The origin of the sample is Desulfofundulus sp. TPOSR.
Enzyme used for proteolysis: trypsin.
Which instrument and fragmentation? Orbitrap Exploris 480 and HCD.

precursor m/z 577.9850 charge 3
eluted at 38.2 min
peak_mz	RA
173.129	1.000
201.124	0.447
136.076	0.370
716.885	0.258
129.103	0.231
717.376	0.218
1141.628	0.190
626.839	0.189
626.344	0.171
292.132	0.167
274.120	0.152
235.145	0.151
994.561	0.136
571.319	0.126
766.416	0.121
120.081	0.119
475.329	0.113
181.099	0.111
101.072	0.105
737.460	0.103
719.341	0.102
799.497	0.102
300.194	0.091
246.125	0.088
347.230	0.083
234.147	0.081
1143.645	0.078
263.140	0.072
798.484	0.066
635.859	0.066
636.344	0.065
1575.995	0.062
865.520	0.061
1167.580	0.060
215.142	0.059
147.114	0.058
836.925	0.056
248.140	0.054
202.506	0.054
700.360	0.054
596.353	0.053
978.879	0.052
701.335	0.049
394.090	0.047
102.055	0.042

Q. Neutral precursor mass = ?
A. 1730.933 Da = 3 × (m/z − 1.00728).

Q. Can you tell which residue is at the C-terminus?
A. Lysine, i.e. K.

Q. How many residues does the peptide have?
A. It contains 14 residues.

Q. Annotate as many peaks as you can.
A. y1 +K = 147.114, y2 +S = 234.147, y3 +L = 347.230, y4 +K = 475.329, y6 +YV = 737.460, y7 +Q = 865.520, y8 +E = 994.561, y9 +F = 1141.628, y9++ = 571.319, y11++ +YQ = 716.885, y12++ +V = 766.416, b2 +SL = 201.124, b3 +V = 300.194, y1-H2O = 129.103, y10-H2O++ = 626.344, y10-NH3++ = 626.839, a2 = 173.129, VY-CO internal = 235.145, VY internal = 263.140, YQ internal = 292.132, immonium Q = 101.072, immonium E = 102.055, immonium F = 120.081, immonium Y = 136.076

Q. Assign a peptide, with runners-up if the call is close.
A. SLVYQFEQYVKLSK [99%]

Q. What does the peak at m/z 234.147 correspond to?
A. It is y2 at m/z 234.147: the last 2 residues (SK), charge 1+.